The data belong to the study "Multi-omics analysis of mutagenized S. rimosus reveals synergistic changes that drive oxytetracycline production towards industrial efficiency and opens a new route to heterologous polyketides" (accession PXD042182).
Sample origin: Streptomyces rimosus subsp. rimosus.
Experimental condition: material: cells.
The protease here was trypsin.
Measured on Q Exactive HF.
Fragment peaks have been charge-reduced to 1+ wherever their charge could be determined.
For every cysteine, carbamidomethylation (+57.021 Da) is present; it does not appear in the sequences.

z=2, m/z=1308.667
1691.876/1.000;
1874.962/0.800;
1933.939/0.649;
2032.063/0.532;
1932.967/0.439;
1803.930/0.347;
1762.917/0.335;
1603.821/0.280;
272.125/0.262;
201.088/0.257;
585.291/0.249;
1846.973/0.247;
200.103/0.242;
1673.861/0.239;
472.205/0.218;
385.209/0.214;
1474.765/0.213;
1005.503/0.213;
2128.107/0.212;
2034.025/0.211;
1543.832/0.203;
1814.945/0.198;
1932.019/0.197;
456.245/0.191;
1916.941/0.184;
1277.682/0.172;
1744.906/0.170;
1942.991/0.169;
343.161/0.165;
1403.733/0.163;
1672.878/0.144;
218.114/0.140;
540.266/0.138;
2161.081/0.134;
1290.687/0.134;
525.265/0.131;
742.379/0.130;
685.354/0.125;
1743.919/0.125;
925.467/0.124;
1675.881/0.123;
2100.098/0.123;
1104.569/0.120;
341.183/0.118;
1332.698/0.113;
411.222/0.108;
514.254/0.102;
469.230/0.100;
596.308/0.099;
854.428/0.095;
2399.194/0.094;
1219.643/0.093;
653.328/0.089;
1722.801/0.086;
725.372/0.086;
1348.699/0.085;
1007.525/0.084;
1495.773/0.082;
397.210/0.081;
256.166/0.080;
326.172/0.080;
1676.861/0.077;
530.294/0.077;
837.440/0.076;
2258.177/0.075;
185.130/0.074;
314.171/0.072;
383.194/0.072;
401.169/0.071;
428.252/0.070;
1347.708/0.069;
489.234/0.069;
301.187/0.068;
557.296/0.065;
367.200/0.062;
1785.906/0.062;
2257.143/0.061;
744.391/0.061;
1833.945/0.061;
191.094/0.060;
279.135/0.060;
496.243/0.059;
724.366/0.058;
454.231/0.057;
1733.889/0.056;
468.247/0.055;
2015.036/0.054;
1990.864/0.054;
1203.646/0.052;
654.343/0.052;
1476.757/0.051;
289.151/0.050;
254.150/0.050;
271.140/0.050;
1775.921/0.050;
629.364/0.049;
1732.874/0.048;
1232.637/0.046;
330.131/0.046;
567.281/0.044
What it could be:
- LAAEAEPTAAPVRPTEAGAAGPVEAAQA (prob. 99%)
Monoisotopic mass: 2615.3191 Da
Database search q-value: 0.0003
Protein: Long-chain-fatty-acid--CoA ligase (fadD, A0ABY3YXM3)
Position in protein: 557-584
Taxon: Streptomyces rimosus
Stretches of unproven order: L1-A2, P7-T8, P11-V12, P14-A17, P22-V23, Q27-A28
Peak assignments: 1691.876 is y18 | 1874.962 is b20 | 2032.063 is y22 | 1803.930 is b19 | 1762.917 is y19 | 272.125 is y3-NH3 | 201.088 is y2-NH3 | 585.291 is b6 | 1846.973 is a20 | 200.103 is y2-H2O | 1673.861 is y18-H2O | 472.205 is y5-NH3 | 385.209 is b4 | 2128.107 is b23 | 1932.019 is b21 | 456.245 is b5 | 1277.682 is b13 | 1744.906 is y19-H2O | 343.161 is y4-NH3 | 218.114 is y2 | 2161.081 is y23 | 742.379 is y8 | 685.354 is y7 | 925.467 is b10 | 1675.881 is b17 | 341.183 is internal PTAA | 596.308 is internal PVEAAQ | 854.428 is b9 | 2399.194 is b26 | 1007.525 is y22-H2O^2+ | 1495.773 is y16 | 397.210 is internal PVEA | 256.166 is b3 | 326.172 is internal PVE | 837.440 is y18-H2O^2+ | 185.130 is b2 | 383.194 is internal GPVE | 401.169 is internal AEAE | 428.252 is a5 | 489.234 is y5 | 557.296 is a6 | 367.200 is b4-H2O | 1785.906 is b19-H2O | 2257.143 is b24 | 1833.945 is y20 | 724.366 is y8-H2O | 1733.889 is b18 M+1 | 468.247 is internal PVEAA | 2015.036 is y22-NH3 | 289.151 is y3 | 254.150 is internal GPV | 271.140 is y3-H2O | 1732.874 is b18 | 330.131 is internal EAE | 567.281 is b6-H2O